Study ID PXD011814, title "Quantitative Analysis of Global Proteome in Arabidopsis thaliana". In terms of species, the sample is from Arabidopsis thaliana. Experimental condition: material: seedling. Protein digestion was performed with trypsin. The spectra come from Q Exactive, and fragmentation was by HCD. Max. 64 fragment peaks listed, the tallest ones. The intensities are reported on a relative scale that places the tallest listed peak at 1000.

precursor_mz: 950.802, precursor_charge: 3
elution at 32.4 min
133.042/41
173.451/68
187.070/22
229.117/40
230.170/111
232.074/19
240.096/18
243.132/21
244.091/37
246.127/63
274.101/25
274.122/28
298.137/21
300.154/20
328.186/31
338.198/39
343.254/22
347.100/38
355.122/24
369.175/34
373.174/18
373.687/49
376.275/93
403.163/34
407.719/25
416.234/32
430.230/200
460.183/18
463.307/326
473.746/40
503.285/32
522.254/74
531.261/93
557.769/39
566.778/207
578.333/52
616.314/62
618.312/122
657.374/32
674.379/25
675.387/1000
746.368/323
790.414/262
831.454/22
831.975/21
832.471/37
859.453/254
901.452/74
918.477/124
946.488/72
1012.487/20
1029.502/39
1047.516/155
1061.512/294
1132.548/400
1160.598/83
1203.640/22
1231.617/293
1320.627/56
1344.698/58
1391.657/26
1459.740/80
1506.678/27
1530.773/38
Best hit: (tmt)-LC(cam)DQISDAVLDAC(cam)LEQDPDSK(tmt)
Estimated confidence: 99%
PTMs: a TMT 6/10/11-plex tag on the N-terminus, carbamidomethylation on C2, carbamidomethylation on C13 and a TMT 6/10/11-plex tag on K21 | Cleavages seen: 20 of 20 | Neutral mass: 2849.384 Da | Order not fixed by the main ion series: none
Fragment annotation:
133.04,imm C(cam)
187.07,int(DA)
229.12,int(LD)
230.17,intact tag
232.07,int(AC(cam))
243.13,int(LE)
244.09,int(DQ)
246.13,int(C(cam)L-CO)
274.10,int(SDA)
274.12,int(C(cam)L)
300.15,int(LDA)
328.19,int(VLD)
338.20,y4(2+)
343.25,b1
347.10,int(DAC(cam))
373.17,int(SDAV)
376.28,y1
403.16,int(C(cam)LE)
460.18,int(LDAC(cam))
463.31,y2
503.29,b2
578.33,y3
618.31,b3
657.37,y4-H2O
675.39,y4
746.37,b4
790.41,y5
831.45,a5
859.45,b5
901.45,y6-NH3
918.48,y6
946.49,b6
1029.50,y7-H2O
1047.52,y7
1061.51,b7
1132.55,b8
1160.60,y8
1231.62,b9
1320.63,y9
1344.70,b10
1391.66,y10
1459.74,b11
1530.77,b12